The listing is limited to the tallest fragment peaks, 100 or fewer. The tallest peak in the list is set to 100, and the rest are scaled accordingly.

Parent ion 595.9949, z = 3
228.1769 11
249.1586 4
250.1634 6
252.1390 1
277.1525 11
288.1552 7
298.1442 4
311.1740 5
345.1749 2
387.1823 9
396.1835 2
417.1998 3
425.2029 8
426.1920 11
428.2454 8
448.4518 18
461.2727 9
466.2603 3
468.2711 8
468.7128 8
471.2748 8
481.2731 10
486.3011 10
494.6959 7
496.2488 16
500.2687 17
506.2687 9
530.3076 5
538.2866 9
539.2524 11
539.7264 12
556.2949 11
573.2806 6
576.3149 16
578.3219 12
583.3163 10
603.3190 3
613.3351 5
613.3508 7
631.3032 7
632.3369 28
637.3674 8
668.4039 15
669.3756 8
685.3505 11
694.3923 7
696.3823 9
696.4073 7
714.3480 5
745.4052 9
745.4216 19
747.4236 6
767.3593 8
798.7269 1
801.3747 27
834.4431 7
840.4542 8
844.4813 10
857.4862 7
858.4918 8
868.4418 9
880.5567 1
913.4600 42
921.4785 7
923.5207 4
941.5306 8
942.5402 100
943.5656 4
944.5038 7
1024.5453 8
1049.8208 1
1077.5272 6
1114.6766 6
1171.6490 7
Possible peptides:
1. IDSALLTMPVIGNVQSK (almost certain, 99%)
Chemical formula: C78H136N20O25S
Calculated mass: 1784.9706 Da
Precursor error: -4.3 ppm
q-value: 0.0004
Source protein: Type II secretion system protein (Amuc_1584, B2ULL7)
Marked peaks: 461.2727 y4, 632.3369 y6, 745.4216 y7, 844.4813 y8, 941.5306 y9, 471.2748 y9++, 387.1823 b4, 500.2687 b5, 613.3508 b6, 345.1749 y3-NH3, 923.5207 y9-H2O, 578.3219 y11-H2O++, 298.1442 b3-H2O, 696.3823 b7-H2O, 288.1552 a3, 481.2731 internal-PVIGN

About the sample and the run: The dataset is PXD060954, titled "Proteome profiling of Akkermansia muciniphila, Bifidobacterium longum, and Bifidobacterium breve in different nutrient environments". The material is from Akkermansia muciniphila ATCC BAA-835. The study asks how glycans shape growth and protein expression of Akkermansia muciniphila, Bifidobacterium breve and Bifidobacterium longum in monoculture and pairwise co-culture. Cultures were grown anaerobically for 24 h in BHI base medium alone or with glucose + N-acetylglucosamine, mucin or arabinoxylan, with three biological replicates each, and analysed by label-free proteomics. The sample: strain: ATCC BAA-835; treatment: monoculture; medium: BHI base medium; material: cell pellet; time: 24 h. Enzymatic digestion was performed using trypsin. MS/MS acquired on timsTOF Pro.